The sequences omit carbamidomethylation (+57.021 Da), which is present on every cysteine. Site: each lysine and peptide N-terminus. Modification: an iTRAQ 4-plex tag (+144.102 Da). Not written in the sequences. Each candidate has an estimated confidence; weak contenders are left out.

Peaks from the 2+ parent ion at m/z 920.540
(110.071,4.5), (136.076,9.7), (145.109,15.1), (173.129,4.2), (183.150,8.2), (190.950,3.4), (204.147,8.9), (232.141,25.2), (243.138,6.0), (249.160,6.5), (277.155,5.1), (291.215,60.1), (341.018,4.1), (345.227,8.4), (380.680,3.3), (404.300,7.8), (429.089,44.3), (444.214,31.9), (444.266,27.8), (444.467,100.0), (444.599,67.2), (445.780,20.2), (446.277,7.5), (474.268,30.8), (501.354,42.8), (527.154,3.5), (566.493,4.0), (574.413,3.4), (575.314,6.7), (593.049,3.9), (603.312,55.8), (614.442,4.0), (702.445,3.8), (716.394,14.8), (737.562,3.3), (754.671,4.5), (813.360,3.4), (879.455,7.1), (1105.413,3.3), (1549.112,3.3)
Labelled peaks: y1 +K = 291.215; y2 +I = 404.300; y3 +P = 501.354; y4 +L = 614.442; b1 +S = 232.141; b2 +L = 345.227; b3 +E = 474.268; b4 +E = 603.312; b5 +I = 716.394; b6 +Y = 879.455; a1 = 204.147; a3 = 446.277; a4 = 575.314; internal IY-CO = 249.160; internal IY = 277.155; imm Y = 136.076; intact tag = 145.109
Rank 1: SLEEIYLFSLPIK
Match confidence: confident
Molecular formula: C83[13C]6H142N16[15N]2O23
Monoisotopic mass: 1839.0637 Da
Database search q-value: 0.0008
Order not shown by the fragments: L7-S9

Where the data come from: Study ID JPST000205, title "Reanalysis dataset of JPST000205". Origin (species): Homo sapiens. Protein digestion was performed with trypsin. These spectra were measured on LTQ Orbitrap Velos.